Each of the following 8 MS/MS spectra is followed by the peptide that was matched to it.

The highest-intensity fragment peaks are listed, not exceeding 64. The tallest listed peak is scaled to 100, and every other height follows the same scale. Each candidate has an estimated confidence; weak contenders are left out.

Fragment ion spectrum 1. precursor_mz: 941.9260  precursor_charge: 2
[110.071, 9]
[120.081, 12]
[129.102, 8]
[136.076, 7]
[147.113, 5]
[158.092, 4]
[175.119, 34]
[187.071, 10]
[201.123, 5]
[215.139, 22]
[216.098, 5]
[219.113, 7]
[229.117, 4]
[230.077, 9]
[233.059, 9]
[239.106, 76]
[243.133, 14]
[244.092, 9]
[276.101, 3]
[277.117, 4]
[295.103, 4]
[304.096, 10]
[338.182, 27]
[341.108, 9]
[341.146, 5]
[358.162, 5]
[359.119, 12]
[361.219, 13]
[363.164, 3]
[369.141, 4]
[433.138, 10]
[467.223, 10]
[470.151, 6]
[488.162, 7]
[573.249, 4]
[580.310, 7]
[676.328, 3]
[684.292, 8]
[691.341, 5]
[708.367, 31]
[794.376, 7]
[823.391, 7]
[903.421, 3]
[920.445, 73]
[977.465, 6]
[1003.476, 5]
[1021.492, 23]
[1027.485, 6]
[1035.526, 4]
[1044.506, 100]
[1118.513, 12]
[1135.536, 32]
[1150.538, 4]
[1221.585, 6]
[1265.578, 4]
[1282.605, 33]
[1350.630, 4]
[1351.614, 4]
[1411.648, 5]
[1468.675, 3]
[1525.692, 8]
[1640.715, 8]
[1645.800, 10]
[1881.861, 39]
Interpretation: IEDGGEFNTPDQLEYR
Confidence in the match: very high, 99%
Calculated monoisotopic mass: 1881.8381 Da
Precursor error: -0.3 ppm
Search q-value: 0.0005
Explained peaks:
ion	m/z
immonium F	120.081
immonium Y	136.076
y1-NH3	158.092
y1	175.119
GE internal	187.071
a2	215.139
NT internal	216.098
DGG internal	230.077
b2	243.133
DQ internal	244.092
EF internal	277.117
y2	338.182
PDQ internal	341.146
b3	358.162
EDGG internal	359.119
FNT internal	363.164
y3	467.223
y4	580.310
y5-NH3	691.341
y5	708.367
y6	823.391
y7-NH3	903.421
y7	920.445
y8-H2O	1003.476
y8	1021.492
y9-NH3	1118.513
y9	1135.536
y10-NH3	1265.578
y10	1282.605
y11	1411.648
y12	1468.675
y13	1525.692
y14	1640.715

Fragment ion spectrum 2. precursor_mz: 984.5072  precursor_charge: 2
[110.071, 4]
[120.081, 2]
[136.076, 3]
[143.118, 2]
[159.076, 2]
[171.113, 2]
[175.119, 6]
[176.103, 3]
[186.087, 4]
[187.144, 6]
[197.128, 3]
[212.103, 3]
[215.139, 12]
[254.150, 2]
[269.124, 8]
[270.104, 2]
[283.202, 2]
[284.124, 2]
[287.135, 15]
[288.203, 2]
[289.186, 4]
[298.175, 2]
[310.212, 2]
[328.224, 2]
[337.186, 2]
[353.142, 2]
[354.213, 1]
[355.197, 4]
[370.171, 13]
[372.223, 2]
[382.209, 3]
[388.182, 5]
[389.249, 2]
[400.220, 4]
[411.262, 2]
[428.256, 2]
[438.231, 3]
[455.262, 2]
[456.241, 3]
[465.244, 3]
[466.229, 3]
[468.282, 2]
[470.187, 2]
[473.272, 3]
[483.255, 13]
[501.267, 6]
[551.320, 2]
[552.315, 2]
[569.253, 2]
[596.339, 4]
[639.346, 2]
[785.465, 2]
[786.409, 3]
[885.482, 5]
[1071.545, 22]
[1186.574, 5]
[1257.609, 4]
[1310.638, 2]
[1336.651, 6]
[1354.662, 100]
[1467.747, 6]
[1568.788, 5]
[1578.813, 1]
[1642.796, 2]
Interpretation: ITGQTIPADGEVFSYTLR
Confidence in the match: very high, 99%
Calculated monoisotopic mass: 1967.0000 Da
Precursor error: -0.1 ppm
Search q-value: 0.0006
Explained peaks:
ion	m/z
immonium F	120.081
immonium Y	136.076
TG internal	159.076
y1	175.119
GQ internal	186.087
a2	187.144
b2-H2O	197.128
b2	215.139
b3-H2O	254.150
TGQ-H2O internal	269.124
PAD internal	284.124
TGQ internal	287.135
y2	288.203
y3-NH3	372.223
b4-H2O	382.209
TGQT internal	388.182
y3	389.249
b4	400.220
PADGE internal	470.187
a5	473.272
b5-H2O	483.255
b5	501.267
y4	552.315
PADGEV internal	569.253
b6-H2O	596.339
y5	639.346
y6	786.409
y7	885.482
y9	1071.545
y10	1186.574
y11	1257.609
y12-H2O	1336.651
y12	1354.662
y13	1467.747
y14	1568.788

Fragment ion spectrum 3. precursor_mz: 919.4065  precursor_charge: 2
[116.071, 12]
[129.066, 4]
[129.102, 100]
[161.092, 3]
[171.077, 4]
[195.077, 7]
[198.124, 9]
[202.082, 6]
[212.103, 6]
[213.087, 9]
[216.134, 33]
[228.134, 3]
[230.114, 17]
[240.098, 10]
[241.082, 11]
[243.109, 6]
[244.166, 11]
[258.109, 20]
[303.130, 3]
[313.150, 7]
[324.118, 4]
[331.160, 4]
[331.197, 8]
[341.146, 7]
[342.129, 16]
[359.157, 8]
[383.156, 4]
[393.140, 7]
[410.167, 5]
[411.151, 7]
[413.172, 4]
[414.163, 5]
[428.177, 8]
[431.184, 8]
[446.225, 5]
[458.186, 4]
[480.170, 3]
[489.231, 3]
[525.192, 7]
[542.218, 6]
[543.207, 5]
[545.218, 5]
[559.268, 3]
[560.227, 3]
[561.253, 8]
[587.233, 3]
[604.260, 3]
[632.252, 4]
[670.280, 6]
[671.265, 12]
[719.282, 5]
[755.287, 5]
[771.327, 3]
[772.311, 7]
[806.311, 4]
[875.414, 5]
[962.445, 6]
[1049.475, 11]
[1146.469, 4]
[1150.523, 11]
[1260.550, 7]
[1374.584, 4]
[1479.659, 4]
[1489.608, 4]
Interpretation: QETSNQTSSSNLDDSKP
Confidence in the match: very high, 99%
Calculated monoisotopic mass: 1836.7973 Da
Precursor error: +0.6 ppm
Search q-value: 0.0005
Organism: Spodoptera frugiperda
Explained peaks:
ion	m/z
y1	116.071
SK-H2O internal	198.124
SN internal	202.082
SK internal	216.134
NL internal	228.134
a2	230.114
b2-H2O	240.098
b2-NH3	241.082
NQ internal	243.109
y2	244.166
b2	258.109
TSN internal	303.130
a3	331.160
y3	331.197
b3-H2O	341.146
b3-NH3	342.129
b3	359.157
b4-H2O	428.177
y4	446.225
NLDD internal	458.186
b5-H2O	542.218
b5-NH3	543.207
b5	560.227
y5	561.253
b6-H2O	670.280
b6-NH3	671.265
b7-H2O	771.327
b7-NH3	772.311
y8	875.414
y9	962.445
y10	1049.475
b11-H2O	1146.469
y11	1150.523
b13-H2O	1374.584
y14	1479.659
b14-H2O	1489.608

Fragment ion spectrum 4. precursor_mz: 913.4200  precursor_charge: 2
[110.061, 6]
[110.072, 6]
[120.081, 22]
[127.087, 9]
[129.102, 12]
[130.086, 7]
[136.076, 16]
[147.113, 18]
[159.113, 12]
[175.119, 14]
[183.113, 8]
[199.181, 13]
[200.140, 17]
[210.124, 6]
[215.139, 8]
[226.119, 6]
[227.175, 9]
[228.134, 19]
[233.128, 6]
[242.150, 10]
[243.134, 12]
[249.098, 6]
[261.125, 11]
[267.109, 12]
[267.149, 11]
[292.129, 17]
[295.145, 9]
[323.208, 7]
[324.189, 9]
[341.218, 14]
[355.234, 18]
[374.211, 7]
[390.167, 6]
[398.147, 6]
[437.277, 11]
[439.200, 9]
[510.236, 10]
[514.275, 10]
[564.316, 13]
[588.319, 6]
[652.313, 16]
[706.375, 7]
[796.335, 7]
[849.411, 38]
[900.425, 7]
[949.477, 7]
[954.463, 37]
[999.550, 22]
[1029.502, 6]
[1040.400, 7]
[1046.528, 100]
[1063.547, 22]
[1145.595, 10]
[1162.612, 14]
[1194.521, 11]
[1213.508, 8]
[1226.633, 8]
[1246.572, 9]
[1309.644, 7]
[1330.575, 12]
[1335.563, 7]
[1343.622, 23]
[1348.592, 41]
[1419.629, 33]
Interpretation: FFTSPYEPVEDGNAPR
Confidence in the match: high, 90%
Calculated monoisotopic mass: 1824.8319 Da
Precursor error: -3.5 ppm
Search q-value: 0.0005
Explained peaks:
ion	m/z
immonium F	120.081
immonium Y	136.076
y1	175.119
a2	267.149
b2	295.145
y5	514.275
y9	954.463
y11	1246.572
y12	1343.622

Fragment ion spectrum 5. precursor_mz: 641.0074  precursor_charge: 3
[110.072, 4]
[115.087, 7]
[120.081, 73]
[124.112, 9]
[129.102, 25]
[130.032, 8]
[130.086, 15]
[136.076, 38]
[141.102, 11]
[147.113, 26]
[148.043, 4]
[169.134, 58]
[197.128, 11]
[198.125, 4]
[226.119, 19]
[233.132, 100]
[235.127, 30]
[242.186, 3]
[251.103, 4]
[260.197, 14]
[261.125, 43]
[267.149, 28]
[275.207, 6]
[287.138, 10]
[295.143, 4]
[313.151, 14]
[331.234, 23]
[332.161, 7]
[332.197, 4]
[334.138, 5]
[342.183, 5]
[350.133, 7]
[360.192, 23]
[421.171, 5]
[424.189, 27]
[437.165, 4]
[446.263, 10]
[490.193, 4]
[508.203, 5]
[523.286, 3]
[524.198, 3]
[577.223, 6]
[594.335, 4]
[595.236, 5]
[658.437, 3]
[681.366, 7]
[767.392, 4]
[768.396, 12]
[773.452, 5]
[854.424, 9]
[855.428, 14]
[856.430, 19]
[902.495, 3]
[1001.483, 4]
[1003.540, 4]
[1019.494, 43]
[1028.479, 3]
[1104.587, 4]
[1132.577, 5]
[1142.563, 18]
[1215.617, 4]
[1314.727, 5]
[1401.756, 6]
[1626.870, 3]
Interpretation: FFPQSPLTTEDAQAIKK
Confidence in the match: very high, 99%
Calculated monoisotopic mass: 1919.9993 Da
Precursor error: +0.6 ppm
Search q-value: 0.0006
Organism: Spodoptera frugiperda
Explained peaks:
ion	m/z
immonium F	120.081
y1-H2O	129.102
y1-NH3	130.086
y1	147.113
a2	267.149
y2	275.207
b2	295.143
PQS internal	313.151
PQSPL internal	523.286
y7	773.452
y8	902.495
y9	1003.540
y10	1104.587
y12	1314.727
y13	1401.756
y15	1626.870

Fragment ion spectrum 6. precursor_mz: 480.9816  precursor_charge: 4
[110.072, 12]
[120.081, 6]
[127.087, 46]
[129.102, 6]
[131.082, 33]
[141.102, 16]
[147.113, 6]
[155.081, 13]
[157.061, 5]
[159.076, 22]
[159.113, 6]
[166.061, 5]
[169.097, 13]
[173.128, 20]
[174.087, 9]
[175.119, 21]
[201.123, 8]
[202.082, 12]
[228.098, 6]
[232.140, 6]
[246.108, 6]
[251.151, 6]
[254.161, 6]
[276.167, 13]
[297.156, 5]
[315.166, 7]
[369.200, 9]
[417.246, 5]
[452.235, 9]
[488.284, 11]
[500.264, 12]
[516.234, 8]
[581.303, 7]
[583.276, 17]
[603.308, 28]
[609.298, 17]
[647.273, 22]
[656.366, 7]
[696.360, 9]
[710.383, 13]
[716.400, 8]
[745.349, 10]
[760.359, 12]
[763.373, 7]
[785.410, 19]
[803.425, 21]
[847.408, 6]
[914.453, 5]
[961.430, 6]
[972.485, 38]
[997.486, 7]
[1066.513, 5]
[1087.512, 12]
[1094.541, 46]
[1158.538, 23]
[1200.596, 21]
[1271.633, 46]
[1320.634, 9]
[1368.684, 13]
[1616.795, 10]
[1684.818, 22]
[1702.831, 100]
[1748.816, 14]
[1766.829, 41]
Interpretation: GPPREPEPM[+15.9949]EERPPMR
Confidence in the match: high, 90%
Calculated monoisotopic mass: 1919.8982 Da
Precursor error: -0.5 ppm
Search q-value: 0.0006
Organism: Spodoptera frugiperda
Explained peaks:
ion	m/z
a2	127.087
b2	155.081
y1	175.119
y4	500.264
PREPE internal	609.298
y5	656.366
b7	763.373
y6	785.410
y7	914.453
y8-CH4SO	997.486
y9-CH4SO	1094.541
y9	1158.538
y11-CH4SO	1320.634
y14-CH4SO	1702.831
y14-H2O	1748.816
y14	1766.829

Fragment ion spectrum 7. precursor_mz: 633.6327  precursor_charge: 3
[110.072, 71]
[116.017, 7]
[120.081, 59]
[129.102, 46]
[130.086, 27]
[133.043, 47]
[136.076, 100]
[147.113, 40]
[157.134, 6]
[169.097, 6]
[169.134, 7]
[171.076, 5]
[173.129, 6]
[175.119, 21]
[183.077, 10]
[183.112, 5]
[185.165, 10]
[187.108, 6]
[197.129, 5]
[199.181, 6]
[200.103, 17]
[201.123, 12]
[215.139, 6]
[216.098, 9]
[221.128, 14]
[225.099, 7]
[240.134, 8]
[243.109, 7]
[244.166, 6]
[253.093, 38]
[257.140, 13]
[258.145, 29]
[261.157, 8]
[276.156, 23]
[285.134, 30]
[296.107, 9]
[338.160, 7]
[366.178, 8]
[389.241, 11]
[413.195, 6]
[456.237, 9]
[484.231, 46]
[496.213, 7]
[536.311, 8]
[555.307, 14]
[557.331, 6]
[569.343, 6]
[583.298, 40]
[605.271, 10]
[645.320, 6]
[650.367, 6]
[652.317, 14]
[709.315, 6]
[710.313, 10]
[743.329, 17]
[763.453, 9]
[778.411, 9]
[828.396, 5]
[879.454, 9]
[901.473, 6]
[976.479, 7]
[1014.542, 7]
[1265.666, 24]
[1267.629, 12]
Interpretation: HFAGAVC[+57.0215]YNTNQFIEK
Confidence in the match: very high, 99%
Calculated monoisotopic mass: 1897.8781 Da
Precursor error: -1.0 ppm
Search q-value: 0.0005
Explained peaks:
ion	m/z
immonium H	110.072
immonium F	120.081
y1-H2O	129.102
y1-NH3	130.086
immonium C(cam)	133.043
immonium Y	136.076
y1	147.113
AGA internal	200.103
NT internal	216.098
NQ internal	243.109
a2	257.140
y2-H2O	258.145
y2	276.156
b2	285.134
b3-H2O	338.160
y3	389.241
b4	413.195
a5	456.237
b5	484.231
y4	536.311
a6	555.307
b6	583.298
b7	743.329
y6	778.411
y7	879.454
y8-NH3	976.479

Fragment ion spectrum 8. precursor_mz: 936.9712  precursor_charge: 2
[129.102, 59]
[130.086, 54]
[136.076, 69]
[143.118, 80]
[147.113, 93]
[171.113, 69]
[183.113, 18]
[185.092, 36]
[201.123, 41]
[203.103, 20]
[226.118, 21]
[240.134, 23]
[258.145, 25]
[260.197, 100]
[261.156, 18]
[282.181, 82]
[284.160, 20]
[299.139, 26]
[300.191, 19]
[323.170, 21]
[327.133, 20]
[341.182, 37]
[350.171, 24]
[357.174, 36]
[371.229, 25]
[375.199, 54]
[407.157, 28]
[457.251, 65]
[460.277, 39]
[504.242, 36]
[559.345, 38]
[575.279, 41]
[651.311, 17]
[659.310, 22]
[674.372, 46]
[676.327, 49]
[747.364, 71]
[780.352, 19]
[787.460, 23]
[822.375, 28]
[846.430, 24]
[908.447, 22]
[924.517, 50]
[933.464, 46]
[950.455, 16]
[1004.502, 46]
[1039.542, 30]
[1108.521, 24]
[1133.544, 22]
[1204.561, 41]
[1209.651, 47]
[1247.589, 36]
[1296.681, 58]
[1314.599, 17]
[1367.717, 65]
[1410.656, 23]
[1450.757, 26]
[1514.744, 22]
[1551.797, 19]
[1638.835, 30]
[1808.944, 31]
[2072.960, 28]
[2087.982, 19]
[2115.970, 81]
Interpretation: AVSTM[+15.9949]ASGIDHIDVAEIK
Confidence in the match: very high, 99%
Calculated monoisotopic mass: 1871.9299 Da
Precursor error: -1.1 ppm
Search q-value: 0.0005
Explained peaks:
ion	m/z
y1-H2O	129.102
y1-NH3	130.086
a2	143.118
y1	147.113
b2	171.113
b3-H2O	240.134
b3	258.145
y2	260.197
b4-H2O	341.182
y3-H2O	371.229
STM[+15.9949]A internal	407.157
y4	460.277
y5	559.345
y6	674.372
y7	787.460
y8	924.517
y9	1039.542
y11	1209.651
y12	1296.681
b13	1314.599
y13	1367.717
y14-CH4SO	1450.757
y14	1514.744
y15-CH4SO	1551.797
y16-CH4SO	1638.835

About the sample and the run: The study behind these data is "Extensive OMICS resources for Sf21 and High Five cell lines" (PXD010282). Species in the dataset: Spodoptera frugiperda and Trichoplusia ni. Proteolytic enzyme: trypsin. Note that fragments of known charge are reported as if singly charged.